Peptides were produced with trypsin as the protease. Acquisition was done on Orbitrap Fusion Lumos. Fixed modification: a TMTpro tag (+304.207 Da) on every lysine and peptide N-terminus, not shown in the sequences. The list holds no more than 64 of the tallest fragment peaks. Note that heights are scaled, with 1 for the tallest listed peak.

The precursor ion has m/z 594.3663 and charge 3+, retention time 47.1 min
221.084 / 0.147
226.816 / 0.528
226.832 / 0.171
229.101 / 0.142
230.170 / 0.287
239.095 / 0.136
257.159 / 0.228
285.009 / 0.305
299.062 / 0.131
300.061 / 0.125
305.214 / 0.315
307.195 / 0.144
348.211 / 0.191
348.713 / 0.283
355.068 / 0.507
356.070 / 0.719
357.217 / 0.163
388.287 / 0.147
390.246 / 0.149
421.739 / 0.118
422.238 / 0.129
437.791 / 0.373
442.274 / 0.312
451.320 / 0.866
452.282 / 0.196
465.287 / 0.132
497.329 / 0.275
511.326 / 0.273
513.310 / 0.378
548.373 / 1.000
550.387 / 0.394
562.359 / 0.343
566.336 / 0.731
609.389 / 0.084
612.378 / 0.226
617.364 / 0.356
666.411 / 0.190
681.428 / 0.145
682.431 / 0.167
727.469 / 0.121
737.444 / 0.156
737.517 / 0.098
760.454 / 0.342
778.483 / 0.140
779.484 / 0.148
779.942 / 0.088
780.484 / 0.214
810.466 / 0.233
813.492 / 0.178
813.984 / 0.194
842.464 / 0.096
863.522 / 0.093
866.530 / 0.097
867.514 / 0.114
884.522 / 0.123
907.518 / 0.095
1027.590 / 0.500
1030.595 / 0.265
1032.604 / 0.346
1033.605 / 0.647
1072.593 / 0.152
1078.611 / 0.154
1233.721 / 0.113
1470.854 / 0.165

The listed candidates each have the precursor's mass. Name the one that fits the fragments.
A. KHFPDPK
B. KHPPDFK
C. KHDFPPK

Option A: KHFPDPK. Counting the matched b and y ions gives 9 for A, 6 for B and 7 for C.

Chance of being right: 95%
Fragment ions:
ion	m/z
intact tag	305.214
b2(2+)	437.791
y1	451.320
b3(2+)	511.326
y2	548.373
b5(2+)	617.364
b1	737.517
y4	760.454
y5	907.518
b5	1233.721